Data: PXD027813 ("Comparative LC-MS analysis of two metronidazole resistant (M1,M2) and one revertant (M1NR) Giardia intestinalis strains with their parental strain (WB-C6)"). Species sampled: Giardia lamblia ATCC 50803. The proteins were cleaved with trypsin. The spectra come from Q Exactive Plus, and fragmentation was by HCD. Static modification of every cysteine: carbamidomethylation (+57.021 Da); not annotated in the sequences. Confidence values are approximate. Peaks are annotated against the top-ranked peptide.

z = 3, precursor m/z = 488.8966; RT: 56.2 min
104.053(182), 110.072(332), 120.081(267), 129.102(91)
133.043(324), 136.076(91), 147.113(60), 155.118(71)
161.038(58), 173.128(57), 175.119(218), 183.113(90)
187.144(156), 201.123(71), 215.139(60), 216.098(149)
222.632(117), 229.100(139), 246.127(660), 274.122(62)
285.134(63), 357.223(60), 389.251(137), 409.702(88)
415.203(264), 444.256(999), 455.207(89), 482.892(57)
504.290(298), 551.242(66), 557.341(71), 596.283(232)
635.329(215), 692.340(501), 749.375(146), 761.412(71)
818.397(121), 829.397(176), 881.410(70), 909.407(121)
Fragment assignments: [(175.119, "y1 +R"), (389.251, "y3 +IT"), (692.340, "y6 +GMD"), (829.397, "y7 +H"), (415.203, "y7²⁺"), (596.283, "y10²⁺ +TNF"), (274.122, "b2 +CL"), (133.043, "a1"), (246.127, "a2"), (482.892, "precursor-H2O³⁺"), (187.144, "internal-LT-CO"), (215.139, "internal-LT"), (216.098, "internal-TN"), (285.134, "internal-FH"), (104.053, "M immonium"), (110.072, "H immonium"), (120.081, "F immonium")]
Matches:
#1 CLTNFHGMDITR, 0.99
Mods: only the fixed ones
Elemental formula: C61H97N19O19S2
Bonds covered: 5 of 11
Protein's organism: Giardia intestinalis
Measured neutral mass: 1463.668 Da